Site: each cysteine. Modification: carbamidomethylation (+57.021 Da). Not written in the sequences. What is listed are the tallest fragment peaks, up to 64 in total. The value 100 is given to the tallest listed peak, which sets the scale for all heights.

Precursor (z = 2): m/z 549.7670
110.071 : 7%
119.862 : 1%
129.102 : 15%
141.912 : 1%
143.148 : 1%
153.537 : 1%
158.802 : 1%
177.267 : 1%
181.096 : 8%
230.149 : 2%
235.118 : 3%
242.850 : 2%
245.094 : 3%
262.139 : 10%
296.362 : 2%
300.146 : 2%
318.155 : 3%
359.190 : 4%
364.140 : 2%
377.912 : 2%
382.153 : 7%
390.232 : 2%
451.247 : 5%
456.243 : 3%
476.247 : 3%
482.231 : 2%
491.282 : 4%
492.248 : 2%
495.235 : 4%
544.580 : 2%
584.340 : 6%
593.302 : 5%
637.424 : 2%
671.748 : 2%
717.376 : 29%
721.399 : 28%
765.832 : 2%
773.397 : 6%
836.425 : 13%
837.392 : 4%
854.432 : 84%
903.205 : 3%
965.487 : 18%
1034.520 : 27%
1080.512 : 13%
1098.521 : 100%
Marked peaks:
imm(H): 110.071
b(2)-CH4SO: 181.096
int(TK): 230.149
int(PH): 235.118
b(2): 245.094
y(2): 262.139
b(3)-CH4SO: 318.155
y(6)(2+): 359.190
b(3)-H2O: 364.140
b(3): 382.153
y(3): 390.232
int(PETK): 456.243
y(8)(2+): 476.247
y(4): 491.282
int(PETKK): 584.340
y(6): 717.376
b(7)-CH4SO: 773.397
y(7)-H2O: 836.425
b(7): 837.392
y(7): 854.432
b(8): 965.487
precursor: 1098.521
Peptide call: M[Oxidation]PHPETKKD [99%]
Formula: C46H75N13O16S; Theoretical neutral mass: 1097.5175 Da; Matched intensity: 72%; Source protein: Bifunctional 3'-phosphoadenosine 5'-phosphosulfate synthase 2 (PAPSS2, O95340); Neutral mass: 1097.519 Da

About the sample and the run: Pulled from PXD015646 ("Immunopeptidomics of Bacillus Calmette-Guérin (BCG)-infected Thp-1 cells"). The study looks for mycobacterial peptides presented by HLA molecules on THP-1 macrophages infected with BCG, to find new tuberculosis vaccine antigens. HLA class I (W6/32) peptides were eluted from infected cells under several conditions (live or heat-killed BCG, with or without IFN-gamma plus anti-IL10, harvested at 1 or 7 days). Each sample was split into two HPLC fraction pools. Sample details: organism: Homo sapiens infected with Mycobacterium bovis BCG; strain: THP-1; material: macrophage-like cells (PMA-differentiated); treatment: infection with BCG-GFP; extract: HLA class I-bound peptides (W6/32 immunoprecipitation); fraction: pooled even HPLC fractions. Note that the peptides were measured with no protease digestion. Mass spectrometer used: Orbitrap Fusion Lumos.